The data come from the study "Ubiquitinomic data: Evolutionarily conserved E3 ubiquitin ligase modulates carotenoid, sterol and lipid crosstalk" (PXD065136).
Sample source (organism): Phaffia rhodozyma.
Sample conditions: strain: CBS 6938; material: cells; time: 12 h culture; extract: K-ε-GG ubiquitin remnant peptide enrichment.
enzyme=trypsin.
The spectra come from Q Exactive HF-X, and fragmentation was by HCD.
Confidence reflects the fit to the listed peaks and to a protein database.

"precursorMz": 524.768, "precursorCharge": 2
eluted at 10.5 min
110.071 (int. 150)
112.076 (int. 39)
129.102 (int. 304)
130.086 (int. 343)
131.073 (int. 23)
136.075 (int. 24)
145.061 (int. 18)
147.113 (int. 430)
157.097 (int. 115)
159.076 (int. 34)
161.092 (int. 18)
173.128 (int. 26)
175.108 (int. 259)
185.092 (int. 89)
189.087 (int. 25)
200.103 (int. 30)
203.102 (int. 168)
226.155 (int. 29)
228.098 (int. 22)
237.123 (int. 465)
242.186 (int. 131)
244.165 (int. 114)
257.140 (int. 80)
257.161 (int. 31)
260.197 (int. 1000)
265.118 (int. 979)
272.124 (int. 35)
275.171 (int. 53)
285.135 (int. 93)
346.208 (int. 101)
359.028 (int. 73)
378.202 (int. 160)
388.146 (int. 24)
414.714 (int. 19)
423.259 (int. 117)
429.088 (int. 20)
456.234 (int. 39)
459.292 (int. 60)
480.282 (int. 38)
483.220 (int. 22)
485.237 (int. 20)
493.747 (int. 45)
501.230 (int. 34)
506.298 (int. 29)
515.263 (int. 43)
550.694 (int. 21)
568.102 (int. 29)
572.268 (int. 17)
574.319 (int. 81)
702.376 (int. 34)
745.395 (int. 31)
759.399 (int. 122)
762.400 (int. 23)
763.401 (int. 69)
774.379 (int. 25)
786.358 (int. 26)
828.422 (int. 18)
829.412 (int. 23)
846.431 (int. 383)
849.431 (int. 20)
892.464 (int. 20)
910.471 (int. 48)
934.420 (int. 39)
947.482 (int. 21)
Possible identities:
  TTSGQDLAQK - 99%
Calculated mass: 1047.5197 Da | Backbone bonds with an ion: 9 of 9 | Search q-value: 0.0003 | Protein's organism: Phaffia rhodozyma | Observed mass: 1047.521 Da
Matched peaks: y1 = 147.113, y8 = 846.431, y1-NH3 = 130.086, y1-H2O = 129.102, a2 = 175.108, b2 = 203.102, y7 = 759.399, y3 = 346.208, b2-H2O = 185.092, y5 = 574.319, y4 = 459.292, y2 = 275.171, b3-H2O = 272.124, y6 = 702.376, y2-H2O = 257.161, int(SGQD) = 388.146, y8-NH3 = 829.412, y9 = 947.482, y8-H2O 2+ = 414.714, y8-H2O = 828.422